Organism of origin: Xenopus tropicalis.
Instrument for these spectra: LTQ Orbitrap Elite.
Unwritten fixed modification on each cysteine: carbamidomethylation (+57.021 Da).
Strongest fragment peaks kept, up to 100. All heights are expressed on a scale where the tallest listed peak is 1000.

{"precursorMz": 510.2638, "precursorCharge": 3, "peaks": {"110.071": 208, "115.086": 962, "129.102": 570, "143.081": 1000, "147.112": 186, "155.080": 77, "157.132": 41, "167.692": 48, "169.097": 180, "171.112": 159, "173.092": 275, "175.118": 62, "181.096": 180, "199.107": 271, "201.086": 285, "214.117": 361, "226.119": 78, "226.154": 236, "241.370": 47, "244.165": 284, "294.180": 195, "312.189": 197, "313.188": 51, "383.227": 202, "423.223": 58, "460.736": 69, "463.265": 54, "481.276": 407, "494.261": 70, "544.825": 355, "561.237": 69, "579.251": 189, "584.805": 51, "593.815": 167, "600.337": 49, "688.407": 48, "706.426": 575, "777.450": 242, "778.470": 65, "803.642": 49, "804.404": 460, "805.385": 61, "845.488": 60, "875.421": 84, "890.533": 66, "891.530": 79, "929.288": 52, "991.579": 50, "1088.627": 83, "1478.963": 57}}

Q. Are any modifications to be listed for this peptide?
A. Affirmative: phosphorylation on S13.

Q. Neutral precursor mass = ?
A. (m/z − 1.00728) × 3 = 1527.770 Da.

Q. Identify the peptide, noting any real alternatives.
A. AAAEPTLAPKPAS(ph)PK
Estimated probability: 99%

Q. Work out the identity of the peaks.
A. 143.081 b2, 115.086 a2, 706.426 y7-H3PO4, 129.102 y1-H2O, 804.404 y7, 481.276 y5-H3PO4, 214.117 b3, 544.825 y11-H3PO4^2, 201.086 internal AE, 244.165 y2, 173.092 internal AE-CO, 199.107 internal PT, 777.450 y8-H3PO4, 226.154 y2-H2O, 383.227 internal PTLA, 312.189 internal PTL, 294.180 internal PTL-H2O, 579.251 y5, 147.112 y1, 181.096 internal PT-H2O, 169.097 internal AP, 593.815 y11^2, 171.112 internal PT-CO, 561.237 y5-H2O, 890.533 y9-H3PO4, 313.188 y3-H3PO4, 584.805 y11-H2O^2, 991.579 y10-H3PO4

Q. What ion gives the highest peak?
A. m/z 143.081 is due to b2, that is, the first 2 residues (AA), charge 1+.

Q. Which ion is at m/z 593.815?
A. m/z 593.815: y11^2, the last 11 residues (PTLAPKPASPK), charge 2+.

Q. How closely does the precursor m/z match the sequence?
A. By calculation the m/z is 510.2639, which means an error of -0.2 ppm.

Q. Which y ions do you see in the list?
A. y1, y2, y5, y7 and y11.